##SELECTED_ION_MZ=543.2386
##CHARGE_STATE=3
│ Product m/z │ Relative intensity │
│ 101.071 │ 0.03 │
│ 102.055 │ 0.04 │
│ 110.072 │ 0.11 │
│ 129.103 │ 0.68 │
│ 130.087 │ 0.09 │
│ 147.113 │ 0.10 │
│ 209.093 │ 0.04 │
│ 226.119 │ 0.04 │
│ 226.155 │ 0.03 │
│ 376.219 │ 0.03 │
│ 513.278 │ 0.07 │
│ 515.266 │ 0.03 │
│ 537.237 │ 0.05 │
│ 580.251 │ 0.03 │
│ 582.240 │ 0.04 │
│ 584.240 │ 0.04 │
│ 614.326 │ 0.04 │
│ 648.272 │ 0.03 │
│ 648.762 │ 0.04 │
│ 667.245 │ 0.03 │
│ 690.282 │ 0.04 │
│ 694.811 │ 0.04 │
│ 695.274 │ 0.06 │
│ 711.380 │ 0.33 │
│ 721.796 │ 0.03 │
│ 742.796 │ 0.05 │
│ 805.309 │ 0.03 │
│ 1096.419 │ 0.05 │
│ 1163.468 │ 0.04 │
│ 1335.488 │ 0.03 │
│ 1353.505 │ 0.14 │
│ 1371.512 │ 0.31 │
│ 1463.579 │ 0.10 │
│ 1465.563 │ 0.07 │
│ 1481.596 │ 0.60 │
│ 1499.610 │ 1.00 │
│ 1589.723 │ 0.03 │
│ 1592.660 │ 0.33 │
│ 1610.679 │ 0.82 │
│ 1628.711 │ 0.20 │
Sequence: KGEEQNEKDQWAK and a calcium ion in place of two protons (+37.947 Da), position not fixed by the fragments
Certainty: tentative
Lower-ranked matches: n/a
Measured neutral mass: 1626.694 Da
Interpreted peaks:
101.071 Q immonium
102.055 E immonium
129.103 y1-H2O
130.087 y1-NH3
147.113 y1
515.266 y4-NH3
537.237 parent-H2O^3+
584.240 y9-NH3^2+
648.272 y10-H2O^2+
648.762 y10-NH3^2+
667.245 y5-H2O
721.796 y11^2+
1096.419 b9
1463.579 b12-H2O
1481.596 b12
1499.610 y12

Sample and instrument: Taxon: Trypanosoma brucei. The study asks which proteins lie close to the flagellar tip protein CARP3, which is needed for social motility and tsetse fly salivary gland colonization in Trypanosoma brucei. Proteins were proteolysed with trypsin. For these measurements the instrument was Q Exactive. These are deconvoluted peaks, so an ion of higher charge, the precursor included, can appear at its 1+ m/z.